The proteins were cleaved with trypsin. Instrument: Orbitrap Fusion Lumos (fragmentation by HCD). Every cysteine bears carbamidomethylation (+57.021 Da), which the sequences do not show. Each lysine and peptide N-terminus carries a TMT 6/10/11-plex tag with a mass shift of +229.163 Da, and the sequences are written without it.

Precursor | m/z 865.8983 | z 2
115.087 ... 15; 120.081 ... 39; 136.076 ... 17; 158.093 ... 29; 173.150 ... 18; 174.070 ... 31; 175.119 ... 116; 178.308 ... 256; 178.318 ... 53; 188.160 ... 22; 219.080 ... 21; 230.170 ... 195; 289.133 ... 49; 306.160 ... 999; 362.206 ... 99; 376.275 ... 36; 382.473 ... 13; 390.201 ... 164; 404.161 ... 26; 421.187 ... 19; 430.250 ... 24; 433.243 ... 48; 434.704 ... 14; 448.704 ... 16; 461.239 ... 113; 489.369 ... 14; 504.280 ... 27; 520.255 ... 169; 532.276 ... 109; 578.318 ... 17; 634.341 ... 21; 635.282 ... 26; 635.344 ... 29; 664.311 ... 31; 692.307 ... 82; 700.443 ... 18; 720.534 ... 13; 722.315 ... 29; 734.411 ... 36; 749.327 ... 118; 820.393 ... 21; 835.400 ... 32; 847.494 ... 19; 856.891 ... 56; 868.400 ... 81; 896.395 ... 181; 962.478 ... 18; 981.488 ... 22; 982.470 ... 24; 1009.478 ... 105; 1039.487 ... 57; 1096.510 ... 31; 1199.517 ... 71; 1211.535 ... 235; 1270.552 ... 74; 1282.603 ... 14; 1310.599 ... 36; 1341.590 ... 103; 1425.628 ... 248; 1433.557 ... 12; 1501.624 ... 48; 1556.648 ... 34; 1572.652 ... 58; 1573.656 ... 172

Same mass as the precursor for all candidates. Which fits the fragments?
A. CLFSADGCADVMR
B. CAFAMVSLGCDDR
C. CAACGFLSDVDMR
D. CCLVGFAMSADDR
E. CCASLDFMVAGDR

Candidate C.

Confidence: 0.99
Peak assignments:
- immonium F, 120.081
- y1-NH3, 158.093
- y1, 175.119
- whole tag, 230.170
- y2-NH3, 289.133
- y2, 306.160
- a1, 362.206
- b1, 390.201
- y3-NH3, 404.161
- y3, 421.187
- a2, 433.243
- b2, 461.239
- a3, 504.280
- y4, 520.255
- b3, 532.276
- y5, 635.282
- a4, 664.311
- b4, 692.307
- y6, 722.315
- b5, 749.327
- y7, 835.400
- parent-H2O²⁺, 856.891
- a6, 868.400
- b6, 896.395
- a7, 981.488
- y8, 982.470
- b7, 1009.478
- y9, 1039.487
- b8, 1096.510
- y10, 1199.517
- b9, 1211.535
- y11, 1270.552
- b10, 1310.599
- y12, 1341.590
- b11, 1425.628